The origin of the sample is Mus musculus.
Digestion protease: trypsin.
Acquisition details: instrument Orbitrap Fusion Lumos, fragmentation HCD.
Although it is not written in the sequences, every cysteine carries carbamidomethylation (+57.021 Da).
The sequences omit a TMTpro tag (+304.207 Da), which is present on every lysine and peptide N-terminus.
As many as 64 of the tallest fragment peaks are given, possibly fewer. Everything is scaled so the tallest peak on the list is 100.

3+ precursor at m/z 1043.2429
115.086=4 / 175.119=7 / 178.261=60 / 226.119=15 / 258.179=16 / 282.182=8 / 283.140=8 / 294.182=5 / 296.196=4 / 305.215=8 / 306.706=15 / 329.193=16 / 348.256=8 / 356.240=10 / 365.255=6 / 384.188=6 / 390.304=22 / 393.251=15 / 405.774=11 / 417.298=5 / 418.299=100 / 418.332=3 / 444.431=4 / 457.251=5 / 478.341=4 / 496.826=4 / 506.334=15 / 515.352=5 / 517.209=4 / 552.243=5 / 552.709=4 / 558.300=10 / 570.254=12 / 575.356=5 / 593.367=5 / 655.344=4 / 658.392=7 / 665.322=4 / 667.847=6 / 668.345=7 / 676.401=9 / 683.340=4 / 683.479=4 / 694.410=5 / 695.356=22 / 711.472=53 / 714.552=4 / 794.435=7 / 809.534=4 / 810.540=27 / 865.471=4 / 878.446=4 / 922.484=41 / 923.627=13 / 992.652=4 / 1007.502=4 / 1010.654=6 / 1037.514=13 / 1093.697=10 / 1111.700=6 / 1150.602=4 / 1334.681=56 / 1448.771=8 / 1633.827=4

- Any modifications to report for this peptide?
  No, none.

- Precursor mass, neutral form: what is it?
  3126.707 Da; that is (m/z − 1.00728) times 3.

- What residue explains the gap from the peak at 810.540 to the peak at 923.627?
  For a gap of 113.087, the match is leucine or isoleucine (L/I), with residue mass 113.084.

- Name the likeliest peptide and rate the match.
  1. LPPVVLSTPQGTGELPSIDGAVHTQPGR (0.99)

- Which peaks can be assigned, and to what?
  175.119 -> y1, 226.119 -> int. PQ, 283.140 -> int. PQG, 294.182 -> int. PPV, 296.196 -> int. PVV, 305.215 -> whole tag, 329.193 -> y3, 384.188 -> int. TPQG, 390.304 -> a1, 393.251 -> int. PPVV, 418.299 -> b1, 457.251 -> y4, 506.334 -> int. PPVVL, 515.352 -> b2, 558.300 -> y5, 570.254 -> int. PQGTGE, 593.367 -> int. PPVVLS, 667.847 -> y13^2, 668.345 -> y13^2 isotope, 683.479 -> a4, 695.356 -> y6, 711.472 -> b4, 810.540 -> b5, 865.471 -> y8, 922.484 -> y9, 923.627 -> b6, 992.652 -> b7-H2O, 1010.654 -> b7, 1037.514 -> y10, 1093.697 -> b8-H2O, 1111.700 -> b8, 1150.602 -> y11, 1334.681 -> y13, 1633.827 -> y16

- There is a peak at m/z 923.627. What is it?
  m/z 923.627, ion b6, the first 6 residues (LPPVVL), charge 1+.

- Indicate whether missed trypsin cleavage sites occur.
  Zero.

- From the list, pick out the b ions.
  b1, b2, b4, b5, b6, b7 and b8.

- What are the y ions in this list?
  y1, y3, y4, y5, y6, y8, y9, y10, y11, y13 and y16.